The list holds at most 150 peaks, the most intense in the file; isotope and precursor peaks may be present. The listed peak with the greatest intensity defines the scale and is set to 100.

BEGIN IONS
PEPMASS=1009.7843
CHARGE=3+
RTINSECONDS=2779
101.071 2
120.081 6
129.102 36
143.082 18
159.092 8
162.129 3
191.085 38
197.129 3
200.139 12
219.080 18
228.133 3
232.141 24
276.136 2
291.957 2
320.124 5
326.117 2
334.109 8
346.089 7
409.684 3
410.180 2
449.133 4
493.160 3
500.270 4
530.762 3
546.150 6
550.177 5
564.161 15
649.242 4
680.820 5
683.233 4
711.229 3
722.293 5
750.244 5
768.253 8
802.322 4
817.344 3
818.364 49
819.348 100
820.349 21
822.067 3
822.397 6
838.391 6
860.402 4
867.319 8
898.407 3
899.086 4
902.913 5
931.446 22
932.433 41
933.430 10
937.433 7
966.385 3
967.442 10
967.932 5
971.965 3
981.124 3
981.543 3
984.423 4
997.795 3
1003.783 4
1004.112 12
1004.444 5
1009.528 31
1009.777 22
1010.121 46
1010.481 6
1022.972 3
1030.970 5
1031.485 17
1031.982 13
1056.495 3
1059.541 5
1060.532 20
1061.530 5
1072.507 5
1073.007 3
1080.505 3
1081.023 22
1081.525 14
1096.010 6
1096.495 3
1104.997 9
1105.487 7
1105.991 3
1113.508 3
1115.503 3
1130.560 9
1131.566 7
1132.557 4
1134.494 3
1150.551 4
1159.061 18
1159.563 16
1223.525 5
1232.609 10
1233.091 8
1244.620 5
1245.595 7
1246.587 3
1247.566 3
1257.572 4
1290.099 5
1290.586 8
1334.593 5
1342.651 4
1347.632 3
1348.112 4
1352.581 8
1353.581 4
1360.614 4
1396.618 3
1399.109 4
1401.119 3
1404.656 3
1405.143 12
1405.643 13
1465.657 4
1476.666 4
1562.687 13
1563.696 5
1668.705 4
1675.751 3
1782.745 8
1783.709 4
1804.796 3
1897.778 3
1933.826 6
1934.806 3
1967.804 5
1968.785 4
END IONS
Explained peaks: 232.141 y2, 722.293 y5, 819.348 y6, 410.180 y6++, 932.433 y7, 1060.532 y8, 530.762 y8++, 1245.595 y10, 1360.614 y11, 680.820 y11++, 1562.687 y13, 1675.751 y14, 838.391 y14++, 1804.796 y15, 902.913 y15++, 1933.826 y16, 967.442 y16++, 1031.485 y17++, 1081.023 y18++, 1130.560 y19++, 1159.061 y20++, 1232.609 y21++, 1290.099 y22++, 1347.632 y23++, 1405.143 y24++, 219.080 b2, 334.109 b3, 449.133 b4, 564.161 b5, 711.229 b6, 768.253 b7, 867.319 b8, 966.385 b9, 1223.525 b11, 1352.581 b12, 1465.657 b13, 1782.745 b16, 1967.804 b18, 984.423 b18++, 1104.997 b20++, 802.322 y6-NH3, 1022.972 y17-NH3++, 1072.507 y18-NH3++, 1150.551 y20-NH3++, 1396.618 y24-NH3++, 546.150 b5-H2O, 750.244 b7-H2O, 1096.010 b20-H2O++, 1096.495 b20-NH3++, 191.085 a2, 683.233 a6, 1003.783 p-H2O+++, 1004.112 p-NH3+++, 1009.777 p+++, 200.139 internal AK, 320.124 internal DFG, 326.117 internal PC[+125.0477], 346.089 internal DDD, 493.160 internal DDDF, 500.270 internal KEEI, 120.081 immonium F, 820.349 y6 iso1, 933.430 y7 iso1, 1004.444 p-NH3+++ iso1, 1031.982 y17++ iso1, 1061.530 y8 iso1, 1073.007 y18-NH3++ iso1, 1081.525 y18++ iso1, 1159.563 y20++ iso1, 1353.581 b12 iso1, 1405.643 y24++ iso1, 1563.696 y13 iso1
Plausible peptides:
1. SMDDDFGVVKEEISDDNAKLPC[+125.0477]FN[+0.9840]GR: 90%
Precursor neutral mass: 3026.331 Da

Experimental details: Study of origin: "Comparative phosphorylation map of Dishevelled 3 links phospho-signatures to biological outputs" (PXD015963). The sample was obtained from Homo sapiens. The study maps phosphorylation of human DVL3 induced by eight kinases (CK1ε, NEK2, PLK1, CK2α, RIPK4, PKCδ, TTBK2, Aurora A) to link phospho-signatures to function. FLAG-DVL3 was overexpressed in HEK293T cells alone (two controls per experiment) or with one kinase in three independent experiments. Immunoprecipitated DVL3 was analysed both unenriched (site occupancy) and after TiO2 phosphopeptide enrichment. The peptides result from digestion with trypsin. Instrument = LTQ Orbitrap Elite; fragmentation = HCD.